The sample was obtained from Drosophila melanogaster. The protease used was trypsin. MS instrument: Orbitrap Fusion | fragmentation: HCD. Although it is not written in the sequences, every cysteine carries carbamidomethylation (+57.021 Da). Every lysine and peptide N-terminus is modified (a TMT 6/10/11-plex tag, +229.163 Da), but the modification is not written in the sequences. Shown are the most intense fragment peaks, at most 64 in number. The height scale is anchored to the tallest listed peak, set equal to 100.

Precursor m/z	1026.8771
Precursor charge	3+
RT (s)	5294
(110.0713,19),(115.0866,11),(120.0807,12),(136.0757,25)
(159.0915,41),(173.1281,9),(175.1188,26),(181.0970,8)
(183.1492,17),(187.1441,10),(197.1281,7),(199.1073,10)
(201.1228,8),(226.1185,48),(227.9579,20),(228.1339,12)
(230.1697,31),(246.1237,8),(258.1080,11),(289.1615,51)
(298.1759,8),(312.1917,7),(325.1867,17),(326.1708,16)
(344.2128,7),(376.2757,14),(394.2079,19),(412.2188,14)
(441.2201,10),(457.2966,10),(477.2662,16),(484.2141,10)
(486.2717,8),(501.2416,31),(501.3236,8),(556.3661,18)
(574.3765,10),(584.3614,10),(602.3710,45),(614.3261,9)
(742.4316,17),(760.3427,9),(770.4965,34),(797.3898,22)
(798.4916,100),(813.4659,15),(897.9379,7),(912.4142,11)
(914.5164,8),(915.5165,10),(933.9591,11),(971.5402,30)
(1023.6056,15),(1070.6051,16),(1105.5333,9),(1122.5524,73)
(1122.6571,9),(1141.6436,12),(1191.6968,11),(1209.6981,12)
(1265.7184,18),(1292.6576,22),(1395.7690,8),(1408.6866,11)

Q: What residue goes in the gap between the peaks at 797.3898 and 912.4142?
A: The peaks are 115.0244 apart, matching aspartate (D) with residue mass 115.0269.

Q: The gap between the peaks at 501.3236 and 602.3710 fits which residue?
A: With a residue mass of 101.0477, threonine (T) matches the gap of 101.0474.

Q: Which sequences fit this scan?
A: TLGTPVPQVSWYLDGIPIDVQEHER (prob. 99%)

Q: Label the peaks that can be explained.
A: y(1) (175.1188), y(3) (441.2201), y(6) (797.3898), y(7) (912.4142), y(9) (1122.5524), y(11) (1292.6576), b(3) (501.3236), b(4) (602.3710), b(6) (798.4916), b(8) (1023.6056), b(10) (1209.6981), y(9)-NH3 (1105.5333), b(4)-H2O (584.3614), b(10)-H2O (1191.6968), a(4) (574.3765), a(6) (770.4965), internal TP-H2O (181.0970), internal PV (197.1281), internal TP (199.1073), internal PQ (226.1185), internal QV (228.1339), internal QE (258.1080), internal TPV (298.1759), internal VPQ (325.1867), internal PID (326.1708), internal PQVS (412.2188), internal QVSW (501.2416), H immonium (110.0713), Y immonium (136.0757), W immonium (159.0915), whole tag (230.1697)